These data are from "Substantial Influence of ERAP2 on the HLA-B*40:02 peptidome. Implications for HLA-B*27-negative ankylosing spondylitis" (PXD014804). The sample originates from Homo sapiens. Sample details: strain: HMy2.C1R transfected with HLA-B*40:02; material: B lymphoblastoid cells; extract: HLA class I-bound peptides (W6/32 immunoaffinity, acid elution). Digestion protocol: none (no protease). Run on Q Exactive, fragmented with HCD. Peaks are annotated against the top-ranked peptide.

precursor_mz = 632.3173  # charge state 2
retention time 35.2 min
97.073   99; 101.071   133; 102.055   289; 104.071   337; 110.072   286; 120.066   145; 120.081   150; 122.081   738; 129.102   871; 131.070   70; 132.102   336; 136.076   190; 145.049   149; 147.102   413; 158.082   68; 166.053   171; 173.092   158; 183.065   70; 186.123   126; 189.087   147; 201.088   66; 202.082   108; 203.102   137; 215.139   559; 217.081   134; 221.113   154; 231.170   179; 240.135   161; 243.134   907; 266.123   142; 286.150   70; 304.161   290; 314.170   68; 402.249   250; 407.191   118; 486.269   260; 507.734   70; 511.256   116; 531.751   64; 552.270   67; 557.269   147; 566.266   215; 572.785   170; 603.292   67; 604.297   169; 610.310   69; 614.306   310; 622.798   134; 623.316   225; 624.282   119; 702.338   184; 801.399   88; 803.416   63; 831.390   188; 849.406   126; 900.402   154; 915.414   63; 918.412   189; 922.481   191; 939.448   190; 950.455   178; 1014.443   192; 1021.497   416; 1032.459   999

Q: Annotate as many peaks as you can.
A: [(102.055, "y1-H2O"), (110.072, "immonium H"), (120.066, "y1"), (120.081, "immonium F"), (203.102, "y2-H2O"), (215.139, "a2"), (221.113, "y2"), (243.134, "b2"), (314.170, "b3"), (511.256, "y9^2"), (572.785, "b10^2"), (623.316, "parent-H2O^2"), (831.390, "y7-H2O"), (849.406, "y7"), (915.414, "b8"), (950.455, "y8"), (1021.497, "y9")]

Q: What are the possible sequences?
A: LEATSEHFKTT, high, 98%

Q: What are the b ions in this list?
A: b2, b3, b8 and b10.